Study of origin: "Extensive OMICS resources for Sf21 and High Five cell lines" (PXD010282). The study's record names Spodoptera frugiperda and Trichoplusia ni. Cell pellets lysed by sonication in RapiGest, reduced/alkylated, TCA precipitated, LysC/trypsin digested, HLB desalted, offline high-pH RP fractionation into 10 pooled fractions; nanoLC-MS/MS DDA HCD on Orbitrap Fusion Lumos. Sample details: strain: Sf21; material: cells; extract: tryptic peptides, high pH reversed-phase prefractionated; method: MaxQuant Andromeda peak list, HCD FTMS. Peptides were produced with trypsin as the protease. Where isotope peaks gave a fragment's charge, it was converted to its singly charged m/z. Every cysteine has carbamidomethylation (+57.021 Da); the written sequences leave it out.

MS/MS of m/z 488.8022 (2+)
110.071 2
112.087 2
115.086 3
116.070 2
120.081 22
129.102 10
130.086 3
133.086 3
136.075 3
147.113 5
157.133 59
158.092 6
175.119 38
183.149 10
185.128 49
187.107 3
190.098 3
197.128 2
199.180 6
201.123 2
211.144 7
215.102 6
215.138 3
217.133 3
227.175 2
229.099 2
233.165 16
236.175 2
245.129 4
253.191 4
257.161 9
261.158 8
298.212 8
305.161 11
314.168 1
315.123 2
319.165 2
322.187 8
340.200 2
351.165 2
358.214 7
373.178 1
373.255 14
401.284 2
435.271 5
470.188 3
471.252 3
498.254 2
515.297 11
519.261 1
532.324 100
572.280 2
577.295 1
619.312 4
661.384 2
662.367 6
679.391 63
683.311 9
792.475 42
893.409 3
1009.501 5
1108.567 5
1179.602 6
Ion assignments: 532.324 = y4, 679.391 = y5, 157.133 = a2, 185.128 = b2, 792.475 = y6, 175.119 = y1, 120.081 = imm. F, 233.165 = IF-CO internal, 515.297 = y4-NH3, 305.161 = y2-NH3, 183.149 = PI-CO internal, 298.212 = b3, 261.158 = IF internal, 322.187 = y2, 211.144 = PI internal, 358.214 = IFP internal, 662.367 = y5-NH3, 199.180 = LI-CO internal, 158.092 = y1-NH3, 435.271 = y3, 245.129 = FP internal, 217.133 = FP-CO internal, 227.175 = LI internal, 112.087 = imm. R-NH3, 340.200 = y5^2+
Peptide candidates: {"ALIFPIFR": 0.99}
Modifications: none; Elemental formula: C50H77N11O9; Calculated monoisotopic mass: 975.5906 Da; Error: -0.7 ppm; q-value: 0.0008; Measured neutral mass: 975.590 Da